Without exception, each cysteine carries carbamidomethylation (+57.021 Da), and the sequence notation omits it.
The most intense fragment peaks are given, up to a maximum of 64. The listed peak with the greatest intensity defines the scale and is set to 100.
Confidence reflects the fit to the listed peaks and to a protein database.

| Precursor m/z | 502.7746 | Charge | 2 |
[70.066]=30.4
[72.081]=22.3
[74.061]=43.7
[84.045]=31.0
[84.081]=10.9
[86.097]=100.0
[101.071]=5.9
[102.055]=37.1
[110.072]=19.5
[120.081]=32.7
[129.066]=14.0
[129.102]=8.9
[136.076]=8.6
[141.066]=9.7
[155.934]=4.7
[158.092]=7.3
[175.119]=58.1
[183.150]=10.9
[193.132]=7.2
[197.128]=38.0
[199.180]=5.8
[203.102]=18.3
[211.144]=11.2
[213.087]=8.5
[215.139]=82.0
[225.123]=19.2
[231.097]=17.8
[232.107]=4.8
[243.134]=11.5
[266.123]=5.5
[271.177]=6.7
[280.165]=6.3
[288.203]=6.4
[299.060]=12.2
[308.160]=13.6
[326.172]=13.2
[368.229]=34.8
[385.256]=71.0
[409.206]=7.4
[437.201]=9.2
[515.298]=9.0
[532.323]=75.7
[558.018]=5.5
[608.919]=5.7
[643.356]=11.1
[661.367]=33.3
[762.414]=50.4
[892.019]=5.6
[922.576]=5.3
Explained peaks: y1 +R at 175.119, y2 +L at 288.203, y3 +P at 385.256, y4 +F at 532.323, y5 +E at 661.367, y6 +T at 762.414, b2 +EL at 243.134, y1-NH3 at 158.092, y2-NH3 at 271.177, y3-NH3 at 368.229, y4-NH3 at 515.298, y5-H2O at 643.356, b2-H2O at 225.123, b3-H2O at 326.172, a1 at 102.055, a2 at 215.139, int PL-CO at 183.150, int TE-CO at 203.102, int PL at 211.144, int TE-H2O at 213.087, int TE at 231.097, imm(P) at 70.066, imm(T) at 74.061, imm(E-H2O) at 84.045, imm(L/I) at 86.097, imm(F) at 120.081
Peptide: ELTEFPLR [very high]
Monoisotopic mass: 1003.5338 Da
Error: +0.8 ppm
Share of listed intensity explained: 78%
Cleavages seen: 6 of 7
Protein match: SPARC (Sparc, P16975)
Position in protein: 157-164
Observed mass: 1003.535 Da
Stretches of unproven order: E1-L2

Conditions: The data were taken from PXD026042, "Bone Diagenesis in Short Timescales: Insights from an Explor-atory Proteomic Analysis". The analysed material came from Rattus rattus. Experimental condition: material: limb bone; extract: acid-insoluble guanidine hydrochloride extract. The proteins were cleaved with trypsin. Mass spectrometer used: Q Exactive HF.